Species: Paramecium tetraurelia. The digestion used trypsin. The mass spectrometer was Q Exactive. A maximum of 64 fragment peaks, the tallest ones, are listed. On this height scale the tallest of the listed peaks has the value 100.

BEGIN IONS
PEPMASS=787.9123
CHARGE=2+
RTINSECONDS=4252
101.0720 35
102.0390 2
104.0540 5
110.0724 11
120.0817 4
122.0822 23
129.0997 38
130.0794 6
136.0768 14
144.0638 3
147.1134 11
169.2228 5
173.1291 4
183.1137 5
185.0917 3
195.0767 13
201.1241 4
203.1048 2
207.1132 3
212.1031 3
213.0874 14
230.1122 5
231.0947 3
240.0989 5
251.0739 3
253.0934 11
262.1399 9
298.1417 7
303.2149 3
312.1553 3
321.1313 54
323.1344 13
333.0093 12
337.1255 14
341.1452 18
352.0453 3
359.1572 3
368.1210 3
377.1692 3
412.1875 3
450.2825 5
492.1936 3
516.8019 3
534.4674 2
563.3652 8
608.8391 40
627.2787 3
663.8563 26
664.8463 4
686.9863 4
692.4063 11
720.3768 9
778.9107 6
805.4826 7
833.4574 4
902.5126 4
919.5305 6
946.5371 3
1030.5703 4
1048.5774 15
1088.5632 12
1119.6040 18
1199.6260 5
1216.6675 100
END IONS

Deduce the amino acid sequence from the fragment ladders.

The precursor ion at m/z 787.9123 carries charge 2+, so its neutral mass is 1573.810 Da.

y ladder, read from the C-terminal end, beginning with water plus a proton (19.018):
y1 147.1134: +128.0956 = K
y2 303.2149: +156.1015 = R
y3 450.2825: +147.0676 = F
y4 563.3652: +113.0827 = L/I
y5 692.4063: +129.0411 = E
y6 805.4826: +113.0763 = L/I
y7 919.5305: +114.0479 = N
y8 1048.5774: +129.0469 = E
y9 1119.6040: +71.0266 = A
y10 1216.6675: +97.0635 = P
Subtracting the last y ion from MH+: 358.15 = residues left unassigned

Series: b; read from: N-terminus; start: a proton (1.007):
b2 231.0947: +230.0874 = possibly E + T
b3 359.1572: +128.0625 = Q

Together the steps give [gap 230.0874]QPAENLELFRK, with each open stretch written as its mass. Leu and Ile weigh the same, so both are written L.

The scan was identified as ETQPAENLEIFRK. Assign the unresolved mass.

230.0874 Da is ET, whose residues add up to 230.090.
Peptide mass: 1573.810 Da (calculated).

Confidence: 99%
Peak assignments:
101.0720,imm Q
120.0817,imm F
147.1134,y(1)
203.1048,a(2)
212.1031,int TQ-H2O
213.0874,b(2)-H2O
230.1122,int TQ
231.0947,b(2)
298.1417,int PAE
303.2149,y(2)
341.1452,b(3)-H2O
359.1572,b(3)
450.2825,y(3)
563.3652,y(4)
608.8391,y(10)++
663.8563,y(11)-H2O++
692.4063,y(5)
778.9107,prec-H2O++
805.4826,y(6)
902.5126,y(7)-NH3
919.5305,y(7)
1030.5703,y(8)-H2O
1048.5774,y(8)
1119.6040,y(9)
1199.6260,y(10)-NH3
1216.6675,y(10)